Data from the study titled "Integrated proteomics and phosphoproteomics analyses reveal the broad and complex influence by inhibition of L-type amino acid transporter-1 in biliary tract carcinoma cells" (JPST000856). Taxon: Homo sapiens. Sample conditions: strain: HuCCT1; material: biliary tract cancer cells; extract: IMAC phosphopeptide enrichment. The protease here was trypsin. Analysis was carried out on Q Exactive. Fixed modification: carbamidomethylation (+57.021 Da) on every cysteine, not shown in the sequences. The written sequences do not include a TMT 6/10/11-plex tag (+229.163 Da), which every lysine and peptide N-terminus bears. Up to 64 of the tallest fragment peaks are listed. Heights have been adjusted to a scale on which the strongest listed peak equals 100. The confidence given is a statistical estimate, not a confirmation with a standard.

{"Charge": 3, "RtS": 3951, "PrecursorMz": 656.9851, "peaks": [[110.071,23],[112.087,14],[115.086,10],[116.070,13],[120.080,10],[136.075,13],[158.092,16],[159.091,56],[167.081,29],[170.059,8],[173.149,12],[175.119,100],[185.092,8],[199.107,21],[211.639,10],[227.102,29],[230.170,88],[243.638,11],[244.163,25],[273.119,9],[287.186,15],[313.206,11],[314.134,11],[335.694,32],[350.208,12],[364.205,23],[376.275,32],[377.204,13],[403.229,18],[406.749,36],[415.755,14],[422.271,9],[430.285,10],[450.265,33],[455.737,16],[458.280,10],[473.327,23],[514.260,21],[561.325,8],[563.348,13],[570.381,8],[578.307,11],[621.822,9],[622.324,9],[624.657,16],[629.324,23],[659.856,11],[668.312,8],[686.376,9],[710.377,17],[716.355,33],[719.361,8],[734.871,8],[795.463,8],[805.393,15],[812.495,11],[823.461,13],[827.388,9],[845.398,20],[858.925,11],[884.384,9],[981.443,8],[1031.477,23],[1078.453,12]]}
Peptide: TRNS(+79.97)GIWESPELDR, probability 0.90 or T(+79.97)RNSGIWESPELDR, probability 0.10
Molecular formula: C78[13C]4H131N23[15N]O30P
Calculated monoisotopic mass: 1967.9305 Da
Precursor error: +1.5 ppm
Share of listed intensity explained: 48%
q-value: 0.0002
From protein: Rho guanine nucleotide exchange factor 11 (ARHGEF11, O15085)
Location: 1292-1305
Species: Homo sapiens
Measured neutral mass: 1967.933 Da
Residues the ladder does not order: T1-R2, N3-I6, P10-E11, L12-D13
Peak annotations for the first candidate: {"y1 +R": 175.119, "y3 +LD": 403.229, "y5 +PE": 629.324, "y6 +S": 716.355, "y7 +E": 845.398, "y8 +W": 1031.477, "b2++ +TR": 244.163, "y1-NH3": 158.092, "y2-NH3": 273.119, "y4-H2O": 514.260, "y7-H2O": 827.388, "b4-H3PO4++": 335.694, "b5-H3PO4++": 364.205, "b8-H3PO4++": 578.307, "b9-H3PO4++": 621.822, "b11-H3PO4++": 734.871, "internal ESP": 314.134, "immonium R-NH3": 112.087, "immonium W": 159.091, "intact tag": 230.170, "b9-H3PO4++ M+1": 622.324}